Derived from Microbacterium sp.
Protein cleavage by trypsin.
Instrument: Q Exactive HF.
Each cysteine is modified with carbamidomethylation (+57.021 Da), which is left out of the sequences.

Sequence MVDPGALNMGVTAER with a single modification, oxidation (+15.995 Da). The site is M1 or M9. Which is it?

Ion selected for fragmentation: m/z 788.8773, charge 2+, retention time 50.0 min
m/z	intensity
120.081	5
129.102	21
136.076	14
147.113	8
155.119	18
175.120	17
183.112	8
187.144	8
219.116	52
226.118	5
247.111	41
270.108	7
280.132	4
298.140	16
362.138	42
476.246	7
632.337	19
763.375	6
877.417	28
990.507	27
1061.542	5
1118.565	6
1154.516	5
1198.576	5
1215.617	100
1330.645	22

The ion evidence from b2 at 247.111, b3 at 362.138 and y12 at 1215.617 matches a modified M1 and not a modification on M9. The answer is M1, corresponding to M[Oxidation]VDPGALNMGVTAER.

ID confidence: firm, 99%
Identified fragments: y1 (175.120), b2-CH4SO (183.112), a2 (219.116), internal PGA (226.118), b2 (247.111), internal DPG (270.108), b3-CH4SO (298.140), b3 (362.138), y4 (476.246), y6 (632.337), y7 (763.375), y8 (877.417), y9 (990.507), y10 (1061.542), y11 (1118.565), y12 (1215.617), y13 (1330.645)